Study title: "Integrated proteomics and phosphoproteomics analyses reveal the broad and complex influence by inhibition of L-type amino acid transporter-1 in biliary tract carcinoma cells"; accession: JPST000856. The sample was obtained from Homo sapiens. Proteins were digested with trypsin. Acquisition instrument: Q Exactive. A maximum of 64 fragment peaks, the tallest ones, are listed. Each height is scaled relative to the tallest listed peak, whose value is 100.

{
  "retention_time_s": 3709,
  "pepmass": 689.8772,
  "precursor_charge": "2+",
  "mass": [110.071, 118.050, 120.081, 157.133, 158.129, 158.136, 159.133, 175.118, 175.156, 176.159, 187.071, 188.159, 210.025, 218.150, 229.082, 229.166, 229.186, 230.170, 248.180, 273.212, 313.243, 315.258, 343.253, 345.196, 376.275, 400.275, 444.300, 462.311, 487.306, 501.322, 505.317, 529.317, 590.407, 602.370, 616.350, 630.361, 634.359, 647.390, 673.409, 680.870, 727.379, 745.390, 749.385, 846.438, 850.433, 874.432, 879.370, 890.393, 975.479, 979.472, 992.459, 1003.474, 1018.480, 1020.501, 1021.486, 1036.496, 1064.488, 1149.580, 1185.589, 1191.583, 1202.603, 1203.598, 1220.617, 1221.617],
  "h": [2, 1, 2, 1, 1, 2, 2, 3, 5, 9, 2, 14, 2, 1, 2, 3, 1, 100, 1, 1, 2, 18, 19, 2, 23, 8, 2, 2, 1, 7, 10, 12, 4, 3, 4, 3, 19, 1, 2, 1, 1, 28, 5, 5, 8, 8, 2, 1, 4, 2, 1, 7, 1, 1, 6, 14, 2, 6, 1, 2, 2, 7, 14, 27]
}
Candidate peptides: {"(tmt)-LGETDEEK(tmt)": 0.99}
Molecular formula: C53[13C]8H101N11[15N]2O22 | Mass error: +0.4 ppm | Matched intensity: 69% | Bonds covered: 7 of 7 | Source protein: Small ribosomal subunit protein mS23 (MRPS23, Q9Y3D9) | Protein positions: 109-116 | Species: Homo sapiens | Neutral mass: 1377.740 Da
Explained peaks: 187.071 [GE internal], 230.170 [cleaved tag], 315.258 [a1], 343.253 [b1], 376.275 [y1], 400.275 [b2], 487.306 [y2-H2O], 501.322 [a3], 505.317 [y2], 529.317 [b3], 602.370 [a4], 616.350 [y3-H2O], 630.361 [b4], 634.359 [y3], 680.870 [parent-H2O(2+)], 727.379 [b5-H2O], 745.390 [b5], 749.385 [y4], 846.438 [a6], 850.433 [y5], 874.432 [b6], 975.479 [a7], 979.472 [y6], 1003.474 [b7], 1018.480 [y7-H2O], 1036.496 [y7]